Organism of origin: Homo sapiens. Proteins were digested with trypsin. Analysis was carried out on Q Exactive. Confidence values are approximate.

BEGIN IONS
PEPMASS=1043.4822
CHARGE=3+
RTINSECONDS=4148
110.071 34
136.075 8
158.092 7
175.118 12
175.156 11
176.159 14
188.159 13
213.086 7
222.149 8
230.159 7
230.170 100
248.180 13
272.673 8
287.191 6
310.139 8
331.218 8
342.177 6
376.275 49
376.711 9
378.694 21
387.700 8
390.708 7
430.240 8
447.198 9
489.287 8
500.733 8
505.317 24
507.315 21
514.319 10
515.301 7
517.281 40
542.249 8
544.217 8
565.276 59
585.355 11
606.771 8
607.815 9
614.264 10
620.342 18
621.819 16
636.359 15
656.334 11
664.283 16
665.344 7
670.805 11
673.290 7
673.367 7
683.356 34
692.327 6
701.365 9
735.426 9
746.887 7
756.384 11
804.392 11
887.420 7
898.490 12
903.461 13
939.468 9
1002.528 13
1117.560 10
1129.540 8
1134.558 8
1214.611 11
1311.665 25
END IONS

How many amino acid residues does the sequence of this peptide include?
It contains 23 residues.

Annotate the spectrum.
376.28: y1 +K(tmt) | 505.32: y2 +E | 620.34: y3 +D | 331.22: b1 +(tmt)-T | 517.28: b3 +GE | 614.26: b9++ | 670.81: b10++ +I | 804.39: y5-H3PO4 | 903.46: y6-H3PO4 | 1002.53: y7-H3PO4 | 542.25: y7-NH3++ | 1117.56: y8-H3PO4 | 1214.61: y9-H3PO4 | 1311.67: y10-H3PO4 | 656.33: y10-H3PO4++ | 683.36: b5-H3PO4 | 1129.54: b9-H3PO4 | 565.28: b9-H3PO4++ | 621.82: b10-H3PO4++ | 746.89: b12-H3PO4++ | 489.29: a3 | 213.09: int. PD | 310.14: int. PPD | 447.20: int. PPHD | 673.37: int. PPHDIL | 110.07: H immonium | 230.17: cleaved tag

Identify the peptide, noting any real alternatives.
(tmt)-TGEPS(ph)PPHDILHEPPDVVS(ph)DDEK(tmt) (confidence 99%)

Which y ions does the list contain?
y1, y2 and y3.

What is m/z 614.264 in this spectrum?
m/z 614.264 is b9++: the first 9 residues (TGEPSPPHD), charge 2+.